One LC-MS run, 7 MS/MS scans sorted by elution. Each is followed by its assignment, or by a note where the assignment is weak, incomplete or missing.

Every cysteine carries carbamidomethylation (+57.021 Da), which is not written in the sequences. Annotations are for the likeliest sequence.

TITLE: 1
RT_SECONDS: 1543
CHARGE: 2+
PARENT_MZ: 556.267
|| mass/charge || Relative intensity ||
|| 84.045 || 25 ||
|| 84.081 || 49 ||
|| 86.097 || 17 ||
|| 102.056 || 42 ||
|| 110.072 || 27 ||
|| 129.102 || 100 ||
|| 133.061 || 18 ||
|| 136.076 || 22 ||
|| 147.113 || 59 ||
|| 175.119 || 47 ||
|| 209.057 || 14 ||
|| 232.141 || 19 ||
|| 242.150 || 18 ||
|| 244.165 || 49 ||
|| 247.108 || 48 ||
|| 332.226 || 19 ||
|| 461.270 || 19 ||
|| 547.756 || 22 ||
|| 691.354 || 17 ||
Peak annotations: 147.113 [y1 +K], 332.226 [y3 +GK], 461.270 [y4 +E], 691.354 [y6 +TE], 129.102 [y1-H2O], 547.756 [p-NH3++], 84.045 [imm(E-H2O)], 84.081 [imm(K-NH3)], 102.056 [imm(E)], 136.076 [imm(Y)]
Match: QYETEEGKK (prob. 90%)
PTMs: none | Intensity explained: 59% | Neutral mass: 1110.519 Da | Stretches of unproven order: Q1-E3, T4-E5, G7-K8

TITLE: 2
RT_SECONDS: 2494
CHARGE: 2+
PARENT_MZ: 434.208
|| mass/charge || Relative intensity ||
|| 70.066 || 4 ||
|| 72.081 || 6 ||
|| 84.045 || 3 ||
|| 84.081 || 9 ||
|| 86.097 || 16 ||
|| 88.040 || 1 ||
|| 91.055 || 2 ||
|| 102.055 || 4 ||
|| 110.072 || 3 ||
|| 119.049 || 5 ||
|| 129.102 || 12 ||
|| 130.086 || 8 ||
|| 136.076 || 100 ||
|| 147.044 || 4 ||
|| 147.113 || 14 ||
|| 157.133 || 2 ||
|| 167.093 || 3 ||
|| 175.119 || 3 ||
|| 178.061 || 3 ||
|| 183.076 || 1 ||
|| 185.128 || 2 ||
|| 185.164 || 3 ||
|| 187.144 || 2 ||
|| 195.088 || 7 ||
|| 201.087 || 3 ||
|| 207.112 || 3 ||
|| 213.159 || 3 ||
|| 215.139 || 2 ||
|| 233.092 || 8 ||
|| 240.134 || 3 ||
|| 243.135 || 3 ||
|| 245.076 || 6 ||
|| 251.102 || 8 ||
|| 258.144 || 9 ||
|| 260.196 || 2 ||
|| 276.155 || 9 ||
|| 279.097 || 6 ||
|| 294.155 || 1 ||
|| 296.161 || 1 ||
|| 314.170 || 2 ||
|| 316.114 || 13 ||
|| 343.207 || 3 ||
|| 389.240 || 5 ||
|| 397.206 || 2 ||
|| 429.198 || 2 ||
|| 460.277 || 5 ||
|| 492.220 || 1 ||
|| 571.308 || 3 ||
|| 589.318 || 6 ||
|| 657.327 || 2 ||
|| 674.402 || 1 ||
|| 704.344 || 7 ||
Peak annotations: 147.113 [y1 +K], 276.155 [y2 +E], 389.240 [y3 +L], 460.277 [y4 +A], 589.318 [y5 +E], 704.344 [y6 +D], 279.097 [b2 +YD], 129.102 [y1-H2O], 130.086 [y1-NH3], 258.144 [y2-H2O], 571.308 [y5-H2O], 251.102 [a2], 157.133 [int. AL-CO], 183.076 [int. EA-H2O], 185.128 [int. AL], 201.087 [int. EA], 215.139 [int. LE-CO], 243.135 [int. LE], 245.076 [int. DE], 296.161 [int. EAL-H2O], 314.170 [int. EAL], 316.114 [int. DEA], 429.198 [int. DEAL], 84.045 [imm(E-H2O)], 84.081 [imm(K-NH3)], 86.097 [imm(L/I)], 88.040 [imm(D)], 102.055 [imm(E)], 136.076 [imm(Y)]
Match: YDEALEK (prob. 98%)
PTMs: none | Intensity explained: 78% | Neutral mass: 866.401 Da | Stretches of unproven order: none

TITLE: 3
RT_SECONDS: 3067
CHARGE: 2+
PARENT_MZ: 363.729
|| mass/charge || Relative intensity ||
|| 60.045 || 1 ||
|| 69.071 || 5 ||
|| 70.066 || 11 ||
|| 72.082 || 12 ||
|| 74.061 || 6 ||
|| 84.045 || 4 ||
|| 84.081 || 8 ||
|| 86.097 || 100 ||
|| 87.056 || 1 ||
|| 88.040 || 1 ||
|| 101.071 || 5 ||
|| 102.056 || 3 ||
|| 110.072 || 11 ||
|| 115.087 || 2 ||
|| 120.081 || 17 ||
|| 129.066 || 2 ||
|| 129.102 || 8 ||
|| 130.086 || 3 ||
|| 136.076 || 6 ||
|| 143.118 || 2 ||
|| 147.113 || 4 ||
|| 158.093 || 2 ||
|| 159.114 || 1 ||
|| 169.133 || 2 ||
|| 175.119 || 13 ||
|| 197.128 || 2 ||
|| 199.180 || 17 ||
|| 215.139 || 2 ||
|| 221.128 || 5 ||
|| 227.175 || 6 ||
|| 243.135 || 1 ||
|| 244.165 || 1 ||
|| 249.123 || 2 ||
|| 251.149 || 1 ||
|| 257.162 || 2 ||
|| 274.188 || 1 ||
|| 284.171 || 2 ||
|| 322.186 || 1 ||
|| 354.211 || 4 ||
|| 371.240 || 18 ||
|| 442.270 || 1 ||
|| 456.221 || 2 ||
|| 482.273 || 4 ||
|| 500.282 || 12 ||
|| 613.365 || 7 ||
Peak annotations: 147.113 [y1 +K], 244.165 [y2 +P], 442.270 [y4 +TP], 129.102 [y1-H2O], 130.086 [y1-NH3], 70.066 [imm(P)], 72.082 [imm(V)], 74.061 [imm(T)], 84.081 [imm(K-NH3)]
Match: KGVTPPK (prob. 40%)
Neutral mass: 725.443 Da

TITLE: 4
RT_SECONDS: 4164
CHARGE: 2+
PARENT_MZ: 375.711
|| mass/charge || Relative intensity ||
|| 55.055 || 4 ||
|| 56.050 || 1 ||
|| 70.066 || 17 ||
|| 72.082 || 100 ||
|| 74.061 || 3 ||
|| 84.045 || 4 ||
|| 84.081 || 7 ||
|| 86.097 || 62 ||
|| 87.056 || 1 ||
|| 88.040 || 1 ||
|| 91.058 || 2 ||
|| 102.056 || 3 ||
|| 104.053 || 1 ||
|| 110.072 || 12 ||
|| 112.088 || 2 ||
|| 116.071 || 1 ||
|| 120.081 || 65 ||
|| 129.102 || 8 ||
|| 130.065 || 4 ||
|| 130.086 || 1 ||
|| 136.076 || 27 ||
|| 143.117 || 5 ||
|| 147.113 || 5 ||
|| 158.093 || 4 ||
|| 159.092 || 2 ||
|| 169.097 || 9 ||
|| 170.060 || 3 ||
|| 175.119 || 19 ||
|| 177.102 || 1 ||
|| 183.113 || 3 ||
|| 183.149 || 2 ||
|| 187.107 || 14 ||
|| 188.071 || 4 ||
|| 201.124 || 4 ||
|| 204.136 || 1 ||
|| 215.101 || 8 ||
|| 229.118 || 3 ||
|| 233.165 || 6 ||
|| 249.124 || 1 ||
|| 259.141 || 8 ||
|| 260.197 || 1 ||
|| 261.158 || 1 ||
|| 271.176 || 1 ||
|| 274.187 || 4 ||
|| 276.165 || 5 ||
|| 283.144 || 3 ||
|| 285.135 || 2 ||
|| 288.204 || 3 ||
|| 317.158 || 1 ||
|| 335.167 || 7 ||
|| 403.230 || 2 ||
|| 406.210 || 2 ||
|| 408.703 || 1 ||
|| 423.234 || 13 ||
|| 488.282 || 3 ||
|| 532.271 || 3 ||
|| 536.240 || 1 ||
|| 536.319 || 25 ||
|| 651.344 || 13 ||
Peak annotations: 147.113 [y1 +K], 204.136 [y2 +G], 651.344 [y6], 187.107 [b2 +VS], 129.102 [y1-H2O], 130.086 [y1-NH3], 169.097 [b2-H2O], 283.144 [b3-H2O], 72.082 [imm(V)], 84.081 [imm(K-NH3)], 87.056 [imm(N)], 120.081 [imm(F)]
Match: VSNFVGK (prob. 45%)
Neutral mass: 749.407 Da

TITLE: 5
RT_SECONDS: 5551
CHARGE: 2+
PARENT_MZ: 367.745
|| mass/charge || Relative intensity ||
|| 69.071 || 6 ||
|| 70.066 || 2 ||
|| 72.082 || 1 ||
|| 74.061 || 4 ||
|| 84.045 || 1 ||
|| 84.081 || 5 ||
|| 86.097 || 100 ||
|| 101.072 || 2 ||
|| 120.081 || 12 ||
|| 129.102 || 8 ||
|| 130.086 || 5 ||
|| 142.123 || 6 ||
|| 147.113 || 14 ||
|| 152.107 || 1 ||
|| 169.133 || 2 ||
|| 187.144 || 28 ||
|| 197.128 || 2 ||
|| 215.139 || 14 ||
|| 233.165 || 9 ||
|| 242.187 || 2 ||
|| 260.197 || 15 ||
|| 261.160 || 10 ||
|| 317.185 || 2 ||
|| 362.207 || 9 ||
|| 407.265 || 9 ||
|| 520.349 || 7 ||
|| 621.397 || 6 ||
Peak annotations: none
Match: no reliable match
Neutral mass: 733.475 Da

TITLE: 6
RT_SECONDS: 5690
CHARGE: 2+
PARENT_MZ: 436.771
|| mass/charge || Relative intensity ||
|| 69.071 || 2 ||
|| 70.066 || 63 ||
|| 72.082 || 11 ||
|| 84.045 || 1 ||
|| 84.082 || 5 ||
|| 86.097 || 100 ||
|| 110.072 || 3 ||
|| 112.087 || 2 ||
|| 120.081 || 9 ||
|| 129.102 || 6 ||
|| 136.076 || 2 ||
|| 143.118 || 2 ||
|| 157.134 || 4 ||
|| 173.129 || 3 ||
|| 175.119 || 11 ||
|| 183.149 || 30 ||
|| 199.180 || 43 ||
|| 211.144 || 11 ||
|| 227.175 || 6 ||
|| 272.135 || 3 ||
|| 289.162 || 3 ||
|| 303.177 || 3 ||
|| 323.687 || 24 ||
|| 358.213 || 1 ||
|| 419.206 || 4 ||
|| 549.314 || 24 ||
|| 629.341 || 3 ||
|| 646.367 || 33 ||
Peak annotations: 175.119 [y1 +R], 289.162 [y2 +N], 549.314 [y4 +LF], 646.367 [y5 +P], 323.687 [y5++], 227.175 [b2 +LI], 272.135 [y2-NH3], 419.206 [y3-NH3], 629.341 [y5-NH3], 199.180 [a2], 183.149 [int. IP-CO], 211.144 [int. IP], 358.213 [int. PLF], 70.066 [imm(P)], 86.097 [imm(L/I)], 112.087 [imm(R-NH3)], 120.081 [imm(F)]
Match: LIPLFNR (prob. 65%)
Neutral mass: 871.527 Da

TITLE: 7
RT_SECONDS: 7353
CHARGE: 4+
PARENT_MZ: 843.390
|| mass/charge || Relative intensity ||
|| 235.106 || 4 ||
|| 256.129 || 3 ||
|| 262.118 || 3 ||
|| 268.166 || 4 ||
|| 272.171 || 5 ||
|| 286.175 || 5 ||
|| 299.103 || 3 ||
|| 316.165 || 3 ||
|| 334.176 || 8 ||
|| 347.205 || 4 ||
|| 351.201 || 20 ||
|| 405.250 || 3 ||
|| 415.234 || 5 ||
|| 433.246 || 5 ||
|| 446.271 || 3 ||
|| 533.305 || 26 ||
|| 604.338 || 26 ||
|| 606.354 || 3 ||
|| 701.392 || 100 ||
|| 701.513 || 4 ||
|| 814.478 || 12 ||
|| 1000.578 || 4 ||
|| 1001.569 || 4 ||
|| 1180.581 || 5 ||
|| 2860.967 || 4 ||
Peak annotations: 604.338 [y5], 701.392 [y6 +P], 351.201 [y6++], 814.478 [y7 +L]
Match: ILMTGKWNESM(ox)SYQPCDSEGEPLPNTELK (prob. 30%); or ILM(ox)TGKWNESMSYQPCDSEGEPLPNTELK (prob. 30%)
Too few site-determining ions to place the modification firmly.
Neutral mass: 3369.531 Da

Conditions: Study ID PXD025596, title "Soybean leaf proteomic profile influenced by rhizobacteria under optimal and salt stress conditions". This one is from Glycine max. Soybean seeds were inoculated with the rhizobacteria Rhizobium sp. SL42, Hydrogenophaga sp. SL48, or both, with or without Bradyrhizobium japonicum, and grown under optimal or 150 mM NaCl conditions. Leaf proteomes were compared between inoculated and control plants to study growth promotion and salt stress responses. Sample details: material: leaf; setting: growth chamber, vermiculite; time: 28 days after planting. Cleaved with trypsin. The mass spectrometer used for acquisition was Q Exactive HF.